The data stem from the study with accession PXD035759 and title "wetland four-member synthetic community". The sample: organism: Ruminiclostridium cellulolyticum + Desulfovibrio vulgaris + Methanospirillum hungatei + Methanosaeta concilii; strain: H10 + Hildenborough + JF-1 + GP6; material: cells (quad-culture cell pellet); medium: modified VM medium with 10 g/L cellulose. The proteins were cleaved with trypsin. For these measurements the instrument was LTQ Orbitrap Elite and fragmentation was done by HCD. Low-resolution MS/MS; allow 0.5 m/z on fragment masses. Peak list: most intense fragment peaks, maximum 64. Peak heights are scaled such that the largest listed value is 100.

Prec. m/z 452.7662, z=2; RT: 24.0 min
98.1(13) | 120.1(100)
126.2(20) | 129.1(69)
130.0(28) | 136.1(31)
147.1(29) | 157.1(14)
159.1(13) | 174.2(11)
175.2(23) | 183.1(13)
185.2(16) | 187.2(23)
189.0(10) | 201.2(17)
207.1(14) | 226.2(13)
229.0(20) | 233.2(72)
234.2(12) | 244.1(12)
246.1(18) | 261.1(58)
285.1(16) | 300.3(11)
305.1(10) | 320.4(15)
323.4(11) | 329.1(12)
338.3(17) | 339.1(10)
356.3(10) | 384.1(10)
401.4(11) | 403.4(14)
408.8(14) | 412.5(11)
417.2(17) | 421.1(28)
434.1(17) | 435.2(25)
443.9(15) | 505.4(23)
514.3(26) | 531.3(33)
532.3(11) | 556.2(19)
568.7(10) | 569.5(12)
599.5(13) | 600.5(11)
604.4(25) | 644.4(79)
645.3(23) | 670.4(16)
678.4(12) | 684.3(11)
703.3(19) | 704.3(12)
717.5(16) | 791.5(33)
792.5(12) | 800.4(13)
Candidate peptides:
1. LFLNGVNK (confidence 0.99)
PTMs: none; Calculated monoisotopic mass: 903.5178 Da; Share of listed intensity explained: 42%; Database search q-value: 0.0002; Source protein: Phosphoribosyltransferase (Ccel_0414, B8I5Y1); Species: Ruminiclostridium cellulolyticum; Observed mass: 903.518 Da
Fragment assignments: 147.1: y1; 417.2: y4; 531.3: y5; 644.4: y6; 791.5: y7; 129.1: y1-H2O; 356.3: b3-H2O; 233.2: a2; 244.1: y2-NH3 or b2-NH3; 261.1: y2 or b2; 443.9: prec-H2O 2+; 120.1: imm(F); 532.3: y5 isotope; 645.3: y6 isotope; 792.5: y7 isotope